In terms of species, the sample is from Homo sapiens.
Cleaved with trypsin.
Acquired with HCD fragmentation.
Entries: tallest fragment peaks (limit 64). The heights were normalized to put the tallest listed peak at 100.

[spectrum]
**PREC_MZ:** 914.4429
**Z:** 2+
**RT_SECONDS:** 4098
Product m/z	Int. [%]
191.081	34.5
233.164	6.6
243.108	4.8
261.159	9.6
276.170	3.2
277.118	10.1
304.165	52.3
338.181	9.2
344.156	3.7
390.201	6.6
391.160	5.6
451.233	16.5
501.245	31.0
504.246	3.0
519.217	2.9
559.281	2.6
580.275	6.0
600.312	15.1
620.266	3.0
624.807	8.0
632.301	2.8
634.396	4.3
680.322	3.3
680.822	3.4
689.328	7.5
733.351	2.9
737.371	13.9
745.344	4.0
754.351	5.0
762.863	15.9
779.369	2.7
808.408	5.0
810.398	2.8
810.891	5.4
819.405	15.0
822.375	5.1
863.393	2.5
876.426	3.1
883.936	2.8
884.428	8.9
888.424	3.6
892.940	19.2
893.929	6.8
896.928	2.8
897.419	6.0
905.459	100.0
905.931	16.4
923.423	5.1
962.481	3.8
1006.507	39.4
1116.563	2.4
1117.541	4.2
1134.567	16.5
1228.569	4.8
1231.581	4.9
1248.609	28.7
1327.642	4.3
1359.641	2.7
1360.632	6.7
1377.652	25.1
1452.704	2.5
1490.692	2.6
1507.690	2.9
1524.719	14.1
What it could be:
  (carb)-FLFENQTPAHVYYR | 99%
PTMs: carbamylation on the N-terminus; Precursor error: -1.5 ppm; Intensity explained: 88%; Neutral mass: 1826.871 Da; Order taken from the database: Y13-R14
Assignments: y7 at 905.459; b2 at 304.165; y8 at 1006.507; b1 at 191.081; y3 at 501.245; y10 at 1248.609; y11 at 1377.652; b3 at 451.233; y9 at 1134.567; precursor-17^2+ at 905.931; y12^2+ at 762.863; y4 at 600.312; y13^2+ at 819.405; y12 at 1524.719; y5 at 737.371; int. FE at 277.118; int. LF at 261.159; y2 at 338.181; y10^2+ at 624.807; y11^2+ at 689.328; y11-17 at 1360.632; int. LFE at 390.201; int. LF-28 at 233.164; b4 at 580.275; int. FEN at 391.160; y13-17^2+ at 810.891; b6 at 822.375; b7 at 923.423; y12-17^2+ at 754.351; y6 at 808.408; y10-17 at 1231.581; b10 at 1228.569; int. NQ at 243.108; b11 at 1327.642; y9-17 at 1117.541; int. NQT at 344.156; y11-17^2+ at 680.822; y11-18^2+ at 680.322; a2 at 276.170; int. LFEN at 504.246; int. FENQ at 519.217; y12-17 at 1507.690; y13-18^2+ at 810.398; y11-18 at 1359.641; b12 at 1490.692; y9-18 at 1116.563